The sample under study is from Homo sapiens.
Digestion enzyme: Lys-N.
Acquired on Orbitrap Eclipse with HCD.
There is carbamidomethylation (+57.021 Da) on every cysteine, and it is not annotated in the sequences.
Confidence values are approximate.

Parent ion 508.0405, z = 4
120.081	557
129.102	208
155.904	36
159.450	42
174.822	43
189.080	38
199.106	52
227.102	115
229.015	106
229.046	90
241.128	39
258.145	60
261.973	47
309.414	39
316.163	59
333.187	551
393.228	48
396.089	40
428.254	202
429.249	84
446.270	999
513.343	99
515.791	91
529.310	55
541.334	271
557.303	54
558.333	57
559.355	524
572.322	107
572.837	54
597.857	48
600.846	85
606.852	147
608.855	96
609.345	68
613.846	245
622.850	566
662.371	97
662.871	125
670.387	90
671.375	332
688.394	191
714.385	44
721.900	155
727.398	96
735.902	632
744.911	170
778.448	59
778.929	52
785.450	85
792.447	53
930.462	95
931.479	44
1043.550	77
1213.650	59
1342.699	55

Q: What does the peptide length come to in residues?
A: Number of residues: 18.

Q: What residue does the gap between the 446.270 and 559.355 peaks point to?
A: The difference is 113.085, which corresponds to leucine or isoleucine (L/I), residue mass 113.084.

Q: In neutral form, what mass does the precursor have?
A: (m/z − 1.00728) × 4 = 2028.133 Da.

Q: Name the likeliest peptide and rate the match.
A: KEGLLFEGRITPELLTRG
Confidence: firm
Next best: nothing close

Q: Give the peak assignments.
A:
* 333.187 = y3
* 446.270 = y4
* 559.355 = y5
* 785.450 = y7
* 393.228 = y7++
* 606.852 = y11++
* 744.911 = y13++
* 258.145 = b2
* 428.254 = b4
* 541.334 = b5
* 688.394 = b6
* 515.791 = b9++
* 572.322 = b10++
* 622.850 = b11++
* 671.375 = b12++
* 735.902 = b13++
* 792.447 = b14++
* 316.163 = y3-NH3
* 429.249 = y4-NH3
* 597.857 = y11-H2O++
* 670.387 = b6-H2O
* 613.846 = b11-H2O++
* 662.371 = b12-H2O++
* 662.871 = b12-NH3++
* 727.398 = b13-NH3++
* 199.106 = internal-TP
* 227.102 = internal-PE
* 120.081 = Imm-F

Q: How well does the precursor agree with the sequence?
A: The error is -1.9 ppm relative to the theoretical m/z of 508.0415.

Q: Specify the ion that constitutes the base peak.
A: The ion y4 accounts for m/z 446.270: the last 4 residues (LTRG), charge 1+.

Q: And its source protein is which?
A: Hexokinase-1 (HK1, P19367), residues 315 to 332.